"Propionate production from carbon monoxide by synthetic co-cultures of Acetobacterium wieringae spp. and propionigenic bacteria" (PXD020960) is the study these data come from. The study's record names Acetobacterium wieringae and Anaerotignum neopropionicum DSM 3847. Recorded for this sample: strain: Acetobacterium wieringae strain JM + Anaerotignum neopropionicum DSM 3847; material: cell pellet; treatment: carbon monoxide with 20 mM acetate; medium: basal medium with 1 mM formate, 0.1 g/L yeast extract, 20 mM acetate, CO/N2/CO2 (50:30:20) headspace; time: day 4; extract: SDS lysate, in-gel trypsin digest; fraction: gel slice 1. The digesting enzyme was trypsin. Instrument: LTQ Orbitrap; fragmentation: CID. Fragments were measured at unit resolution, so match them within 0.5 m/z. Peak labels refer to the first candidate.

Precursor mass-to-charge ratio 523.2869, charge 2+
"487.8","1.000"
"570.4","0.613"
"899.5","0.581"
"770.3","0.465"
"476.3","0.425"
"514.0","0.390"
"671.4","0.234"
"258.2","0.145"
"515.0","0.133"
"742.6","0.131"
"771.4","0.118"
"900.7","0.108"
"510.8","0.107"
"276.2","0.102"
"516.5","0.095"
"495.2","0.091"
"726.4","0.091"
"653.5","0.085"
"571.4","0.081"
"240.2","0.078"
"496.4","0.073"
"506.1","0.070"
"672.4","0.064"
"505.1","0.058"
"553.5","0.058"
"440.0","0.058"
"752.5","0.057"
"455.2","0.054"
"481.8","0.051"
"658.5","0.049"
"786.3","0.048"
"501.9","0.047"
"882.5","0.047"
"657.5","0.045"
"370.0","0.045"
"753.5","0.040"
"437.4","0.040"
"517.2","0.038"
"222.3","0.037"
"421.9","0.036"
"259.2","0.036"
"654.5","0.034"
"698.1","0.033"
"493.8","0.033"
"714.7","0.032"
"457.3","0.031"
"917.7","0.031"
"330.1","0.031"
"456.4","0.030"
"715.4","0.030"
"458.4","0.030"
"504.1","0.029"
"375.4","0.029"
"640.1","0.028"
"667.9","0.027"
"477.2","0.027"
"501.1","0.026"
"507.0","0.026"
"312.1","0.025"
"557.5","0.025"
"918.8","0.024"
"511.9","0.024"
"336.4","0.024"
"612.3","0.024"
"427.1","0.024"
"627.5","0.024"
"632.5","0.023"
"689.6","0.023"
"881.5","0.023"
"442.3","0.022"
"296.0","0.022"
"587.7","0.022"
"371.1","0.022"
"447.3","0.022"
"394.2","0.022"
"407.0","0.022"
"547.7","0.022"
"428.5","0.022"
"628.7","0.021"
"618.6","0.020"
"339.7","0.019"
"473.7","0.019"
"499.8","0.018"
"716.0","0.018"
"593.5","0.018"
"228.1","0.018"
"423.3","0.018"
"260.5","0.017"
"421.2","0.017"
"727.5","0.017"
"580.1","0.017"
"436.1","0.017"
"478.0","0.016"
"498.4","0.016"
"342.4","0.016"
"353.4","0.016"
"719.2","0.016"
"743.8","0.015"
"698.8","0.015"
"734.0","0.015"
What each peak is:
276.2: y_2 +EK
375.4: y_3 +V
476.3: y_4 +T
455.2: b_4
570.4: b_5 +D
671.4: b_6 +T
770.3: b_7 +V
899.5: b_8 +E
258.2: y_2-H2O
752.5: b_7-H2O
881.5: b_8-H2O
882.5: b_8-NH3
514.0: p-H2O++
477.2: y_4 iso1
571.4: b_5 iso1
672.4: b_6 iso1
771.4: b_7 iso1
900.7: b_8 iso1
Best match: RANIDTVEK
Match confidence: 0.99
PTMs: none | Precursor error: +2.7 ppm | From protein: DNA-directed RNA polymerase subunit alpha (rpoA, A0A1F2PLK1) | Protein positions: 268-276 | Organism: Acetobacterium wieringae